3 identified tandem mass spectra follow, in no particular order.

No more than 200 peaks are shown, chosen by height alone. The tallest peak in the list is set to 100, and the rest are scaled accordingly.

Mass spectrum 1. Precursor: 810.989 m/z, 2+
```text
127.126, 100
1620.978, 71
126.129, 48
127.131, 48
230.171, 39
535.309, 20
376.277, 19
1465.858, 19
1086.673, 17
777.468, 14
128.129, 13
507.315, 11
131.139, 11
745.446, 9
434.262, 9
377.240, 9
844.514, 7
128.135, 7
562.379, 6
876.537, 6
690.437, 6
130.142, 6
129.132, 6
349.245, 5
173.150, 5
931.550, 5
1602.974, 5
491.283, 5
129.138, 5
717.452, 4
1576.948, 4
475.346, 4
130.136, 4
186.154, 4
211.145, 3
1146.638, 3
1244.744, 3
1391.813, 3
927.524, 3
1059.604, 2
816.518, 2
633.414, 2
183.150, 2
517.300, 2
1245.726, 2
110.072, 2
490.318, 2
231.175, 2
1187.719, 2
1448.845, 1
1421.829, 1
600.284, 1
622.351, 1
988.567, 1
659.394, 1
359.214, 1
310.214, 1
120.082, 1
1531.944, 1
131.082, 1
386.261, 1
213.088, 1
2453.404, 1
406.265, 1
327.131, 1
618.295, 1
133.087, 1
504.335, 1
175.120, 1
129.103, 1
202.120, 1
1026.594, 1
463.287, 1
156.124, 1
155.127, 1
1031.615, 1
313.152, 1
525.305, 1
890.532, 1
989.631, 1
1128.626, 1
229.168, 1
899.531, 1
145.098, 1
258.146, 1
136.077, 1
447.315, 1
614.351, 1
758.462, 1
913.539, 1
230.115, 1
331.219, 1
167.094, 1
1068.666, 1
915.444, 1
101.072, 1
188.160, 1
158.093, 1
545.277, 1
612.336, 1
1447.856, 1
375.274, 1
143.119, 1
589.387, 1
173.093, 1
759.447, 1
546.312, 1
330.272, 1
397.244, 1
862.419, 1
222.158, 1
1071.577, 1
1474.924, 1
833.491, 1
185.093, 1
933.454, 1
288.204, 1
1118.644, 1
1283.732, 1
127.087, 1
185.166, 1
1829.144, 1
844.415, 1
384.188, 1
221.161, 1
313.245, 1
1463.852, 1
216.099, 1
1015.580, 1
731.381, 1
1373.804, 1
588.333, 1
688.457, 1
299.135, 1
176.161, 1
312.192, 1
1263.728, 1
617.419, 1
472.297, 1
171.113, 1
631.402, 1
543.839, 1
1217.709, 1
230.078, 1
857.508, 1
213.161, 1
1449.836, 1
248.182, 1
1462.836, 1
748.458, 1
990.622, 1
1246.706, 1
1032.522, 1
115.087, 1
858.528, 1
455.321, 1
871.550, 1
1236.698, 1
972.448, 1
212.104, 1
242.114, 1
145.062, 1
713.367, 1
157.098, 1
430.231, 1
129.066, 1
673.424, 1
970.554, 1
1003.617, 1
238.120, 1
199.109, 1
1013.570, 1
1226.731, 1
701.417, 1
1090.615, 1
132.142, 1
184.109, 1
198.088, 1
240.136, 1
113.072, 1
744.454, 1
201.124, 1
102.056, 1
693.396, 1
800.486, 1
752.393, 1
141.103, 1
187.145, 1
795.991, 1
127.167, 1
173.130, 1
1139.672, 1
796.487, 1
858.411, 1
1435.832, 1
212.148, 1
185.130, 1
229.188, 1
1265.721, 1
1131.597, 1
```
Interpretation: (tmt)-FGTPLVSGASVK(tmt) (99%)
Formula: C69[13C]8H127N15[15N]2O20
Theoretical neutral mass: 1619.9652 Da
Ions assigned: 127.126 reporter ion, 1620.978 p, 126.129 reporter ion, 127.131 reporter ion, 230.171 tag ion, 535.309 b3, 376.277 y1, 1086.673 y9, 777.468 y6, 128.129 reporter ion, 507.315 a3, 131.139 reporter ion, 745.446 b5, 434.262 b2, 377.240 b1, 844.514 b6, 128.135 reporter ion, 562.379 y3, 876.537 y7, 690.437 y5, 130.142 reporter ion, 129.132 reporter ion, 349.245 a1, 931.550 b7, 129.138 reporter ion, 717.452 a5, 475.346 y2, 130.136 reporter ion, 211.145 internal-PL, 1146.638 b10, 1244.744 y11, 1059.604 b9, 816.518 a6, 633.414 y4, 183.150 internal-PL-CO, 517.300 b3-H2O, 231.175 tag ion iso1, 1187.719 y10, 988.567 b8, 310.214 internal-PLV, 120.082 imm. F, 406.265 a2, 1031.615 a9, 525.305 internal-PLVSGA, 1128.626 b10-H2O, 258.146 internal-ASV, 614.351 b4-H2O, 913.539 b7-H2O, 1068.666 y9-H2O, 101.072 internal-GA-CO, 397.244 internal-PLVS, 1118.644 a10, 185.166 internal-LV-CO, 216.099 internal-SGA, 312.192 internal-TPL, 171.113 internal-TP-CO, 543.839 y9²⁺, 213.161 internal-LV, 858.528 y7-H2O, 145.062 internal-SG, 129.066 internal-GA, 970.554 b8-H2O, 199.109 internal-TP, 1226.731 y11-H2O, 132.142 reporter ion iso1, 198.088 internal-SGA-H2O, 240.136 internal-ASV-H2O, 212.148 internal-PL iso1

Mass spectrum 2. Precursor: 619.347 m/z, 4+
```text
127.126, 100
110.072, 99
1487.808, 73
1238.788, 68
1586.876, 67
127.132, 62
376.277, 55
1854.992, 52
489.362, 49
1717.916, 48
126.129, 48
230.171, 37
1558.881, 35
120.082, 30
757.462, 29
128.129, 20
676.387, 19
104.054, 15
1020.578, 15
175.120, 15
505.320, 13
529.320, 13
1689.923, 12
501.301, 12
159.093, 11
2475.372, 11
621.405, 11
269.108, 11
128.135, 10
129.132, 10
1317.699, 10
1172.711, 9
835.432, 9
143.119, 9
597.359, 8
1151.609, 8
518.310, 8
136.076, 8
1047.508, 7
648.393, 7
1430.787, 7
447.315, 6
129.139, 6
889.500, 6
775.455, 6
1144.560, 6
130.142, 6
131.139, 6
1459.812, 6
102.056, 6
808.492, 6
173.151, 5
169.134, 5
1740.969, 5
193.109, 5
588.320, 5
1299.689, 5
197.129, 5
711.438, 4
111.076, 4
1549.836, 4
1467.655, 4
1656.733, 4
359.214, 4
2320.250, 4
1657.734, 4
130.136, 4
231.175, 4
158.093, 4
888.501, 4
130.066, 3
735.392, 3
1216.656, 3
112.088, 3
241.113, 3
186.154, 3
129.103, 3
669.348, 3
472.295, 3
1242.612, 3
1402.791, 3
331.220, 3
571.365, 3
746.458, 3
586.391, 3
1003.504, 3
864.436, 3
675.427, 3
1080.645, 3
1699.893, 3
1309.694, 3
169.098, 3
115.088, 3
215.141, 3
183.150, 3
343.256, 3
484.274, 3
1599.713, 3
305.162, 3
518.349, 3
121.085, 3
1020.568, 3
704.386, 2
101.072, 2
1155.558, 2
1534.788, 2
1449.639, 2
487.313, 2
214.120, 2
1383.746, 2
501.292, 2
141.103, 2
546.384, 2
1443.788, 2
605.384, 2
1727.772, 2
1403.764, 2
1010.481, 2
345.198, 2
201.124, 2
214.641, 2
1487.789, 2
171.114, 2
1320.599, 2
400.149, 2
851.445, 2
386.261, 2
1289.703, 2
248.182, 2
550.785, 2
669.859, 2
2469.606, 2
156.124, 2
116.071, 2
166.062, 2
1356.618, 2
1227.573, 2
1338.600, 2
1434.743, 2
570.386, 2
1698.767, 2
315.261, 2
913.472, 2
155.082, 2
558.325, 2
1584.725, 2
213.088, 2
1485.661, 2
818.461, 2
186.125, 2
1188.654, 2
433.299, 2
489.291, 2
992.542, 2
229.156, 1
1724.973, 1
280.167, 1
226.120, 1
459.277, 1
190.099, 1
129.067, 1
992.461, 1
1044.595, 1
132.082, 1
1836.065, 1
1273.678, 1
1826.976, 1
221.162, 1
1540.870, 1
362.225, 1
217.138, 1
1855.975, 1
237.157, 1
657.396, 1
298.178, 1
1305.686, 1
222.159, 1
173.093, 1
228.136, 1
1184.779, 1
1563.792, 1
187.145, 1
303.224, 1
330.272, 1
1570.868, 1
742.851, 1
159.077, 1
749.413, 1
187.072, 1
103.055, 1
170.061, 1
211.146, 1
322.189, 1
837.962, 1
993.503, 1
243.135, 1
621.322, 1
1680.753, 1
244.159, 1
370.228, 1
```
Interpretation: (tmt)-TGEAFERPVTLGVMHMLK(tmt) (99%)
Formula: C105[13C]8H186N26[15N]2O29S2
Theoretical neutral mass: 2473.3591 Da
Ions assigned: 127.126 reporter ion, 110.072 imm. H, 1487.808 b12, 1586.876 b13, 127.132 reporter ion, 376.277 y1, 1854.992 b15, 489.362 y2, 1717.916 b14, 126.129 reporter ion, 230.171 tag ion, 1558.881 a13, 120.082 imm. F, 757.462 y4, 128.129 reporter ion, 104.054 imm. M, 1689.923 a14, 269.108 internal-MH, 128.135 reporter ion, 129.132 reporter ion, 1317.699 b10, 143.119 internal-LG-CO, 1430.787 b11, 129.139 reporter ion, 130.142 reporter ion, 131.139 reporter ion, 1459.812 a12, 102.056 imm. E, 169.134 internal-PV-CO, 588.320 b4, 1299.689 b10-H2O, 197.129 internal-PV, 111.076 imm. H iso1, 130.136 reporter ion, 231.175 tag ion iso1, 888.501 y5, 735.392 b5, 1216.656 b9, 112.088 imm. R-NH3, 241.113 internal-MH-CO, 1402.791 a11, 331.220 b1, 1003.504 b7-NH3, 864.436 b6, 1699.893 b14-H2O, 215.141 internal-TL, 121.085 imm. F iso1, 201.124 internal-VT, 171.114 internal-LG, 400.149 internal-MHM, 1289.703 a10, 550.785 b8-NH3²⁺, 1188.654 a9, 489.291 a3, 280.167 internal-PVT-H2O, 1044.595 y7, 1826.976 a15, 298.178 internal-PVT, 187.145 internal-TL-CO, 303.224 a1, 159.077 internal-GE-CO, 187.072 internal-GE, 993.503 b16²⁺, 370.228 b2-H2O

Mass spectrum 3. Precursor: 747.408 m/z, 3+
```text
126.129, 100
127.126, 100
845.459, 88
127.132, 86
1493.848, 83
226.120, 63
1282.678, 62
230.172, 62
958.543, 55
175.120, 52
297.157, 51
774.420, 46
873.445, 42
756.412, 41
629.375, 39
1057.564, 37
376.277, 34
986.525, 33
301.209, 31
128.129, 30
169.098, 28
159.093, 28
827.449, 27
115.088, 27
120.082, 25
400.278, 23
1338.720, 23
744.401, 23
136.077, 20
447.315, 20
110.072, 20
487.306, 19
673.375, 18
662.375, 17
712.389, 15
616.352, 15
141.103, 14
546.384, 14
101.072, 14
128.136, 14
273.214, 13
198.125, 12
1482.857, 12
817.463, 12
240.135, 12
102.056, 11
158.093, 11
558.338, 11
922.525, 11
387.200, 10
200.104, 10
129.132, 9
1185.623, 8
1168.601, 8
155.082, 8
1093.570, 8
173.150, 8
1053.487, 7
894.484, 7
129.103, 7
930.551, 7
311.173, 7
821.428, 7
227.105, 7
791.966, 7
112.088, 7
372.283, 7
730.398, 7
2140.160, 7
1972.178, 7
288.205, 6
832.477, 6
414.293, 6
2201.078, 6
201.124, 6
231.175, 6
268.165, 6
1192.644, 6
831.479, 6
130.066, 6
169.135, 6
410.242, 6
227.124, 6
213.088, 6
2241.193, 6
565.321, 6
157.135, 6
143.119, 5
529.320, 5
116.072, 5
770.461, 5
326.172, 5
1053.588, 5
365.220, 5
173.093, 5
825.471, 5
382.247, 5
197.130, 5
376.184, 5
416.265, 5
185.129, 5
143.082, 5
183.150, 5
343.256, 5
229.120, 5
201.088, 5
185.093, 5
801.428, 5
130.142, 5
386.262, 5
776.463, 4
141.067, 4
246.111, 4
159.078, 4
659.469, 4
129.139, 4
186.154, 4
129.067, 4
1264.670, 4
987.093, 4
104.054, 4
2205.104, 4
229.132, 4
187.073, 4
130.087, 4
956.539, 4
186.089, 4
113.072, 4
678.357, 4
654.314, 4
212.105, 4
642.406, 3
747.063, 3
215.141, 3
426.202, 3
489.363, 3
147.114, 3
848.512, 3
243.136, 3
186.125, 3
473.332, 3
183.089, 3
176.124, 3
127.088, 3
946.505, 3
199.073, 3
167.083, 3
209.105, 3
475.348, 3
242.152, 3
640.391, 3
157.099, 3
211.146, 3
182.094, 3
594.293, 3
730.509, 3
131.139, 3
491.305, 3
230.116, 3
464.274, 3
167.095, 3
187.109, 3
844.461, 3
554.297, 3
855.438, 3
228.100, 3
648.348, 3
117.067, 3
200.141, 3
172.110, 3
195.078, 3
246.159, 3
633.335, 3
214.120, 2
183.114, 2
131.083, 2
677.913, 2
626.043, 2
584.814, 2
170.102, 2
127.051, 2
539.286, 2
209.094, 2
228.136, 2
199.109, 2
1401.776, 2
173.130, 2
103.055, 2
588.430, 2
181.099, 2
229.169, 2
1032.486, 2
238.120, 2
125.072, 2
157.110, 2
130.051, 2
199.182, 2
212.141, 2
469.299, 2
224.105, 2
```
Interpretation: (tmt)-AVSEGTALPQAIEDAAAQLR (99%)
Formula: C93[13C]4H163N26[15N]O33
Theoretical neutral mass: 2239.2011 Da
Ions assigned: 126.129 reporter ion, 127.126 reporter ion, 845.459 b7, 127.132 reporter ion, 226.120 internal-PQ, 1282.678 y12, 230.172 tag ion, 958.543 b8, 175.120 y1, 297.157 internal-PQA, 774.420 b6, 873.445 y8, 756.412 b6-H2O, 629.375 y6, 1057.564 y10, 986.525 y9, 301.209 b1, 128.129 reporter ion, 169.098 internal-VS-H2O, 827.449 b7-H2O, 115.088 internal-AA-CO, 400.278 b2, 744.401 y7, 487.306 b3, 673.375 b5, 616.352 b4, 101.072 imm. Q, 128.136 reporter ion, 273.214 a1, 198.125 internal-PQ-CO, 817.463 a7, 102.056 imm. E, 158.093 y1-NH3, 558.338 y5, 200.104 internal-QA, 129.132 reporter ion, 1185.623 y11, 1168.601 y11-NH3, 155.082 internal-TA-H2O, 930.551 a8, 112.088 imm. R-NH3, 372.283 a2, 288.205 y2, 231.175 tag ion iso1, 410.242 internal-ALPQ, 227.124 internal-PQ iso1, 157.135 internal-AL-CO, 173.093 internal-TA, 416.265 y3, 185.129 internal-AL, 143.082 internal-AA, 183.150 internal-LP-CO, 130.142 reporter ion, 141.067 internal-GT-H2O, 159.078 internal-GT, 129.139 reporter ion, 1264.670 y12-H2O, 187.073 internal-EG, 654.314 internal-PQAIED, 212.105 internal-GTA-H2O, 215.141 internal-IE-CO, 243.136 internal-IE, 176.124 y1 iso1, 242.152 internal-QL, 211.146 internal-LP, 131.139 reporter ion, 230.116 internal-GTA, 187.109 internal-VS, 855.438 y8-H2O, 172.110 internal-QA-CO, 633.335 y12-NH3²⁺, 214.120 internal-AAA, 131.083 internal-GT-CO, 170.102 internal-VS-H2O iso1, 539.286 internal-PQAIE, 157.110 y1-H2O, 469.299 b3-H2O

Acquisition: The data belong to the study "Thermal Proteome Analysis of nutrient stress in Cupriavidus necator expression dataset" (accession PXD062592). This one is from Cupriavidus necator H16. Enzymatic digestion was performed using trypsin. The mass spectrometer was Q Exactive. These are deconvoluted peaks, so an ion of higher charge, the precursor included, can appear at its 1+ m/z.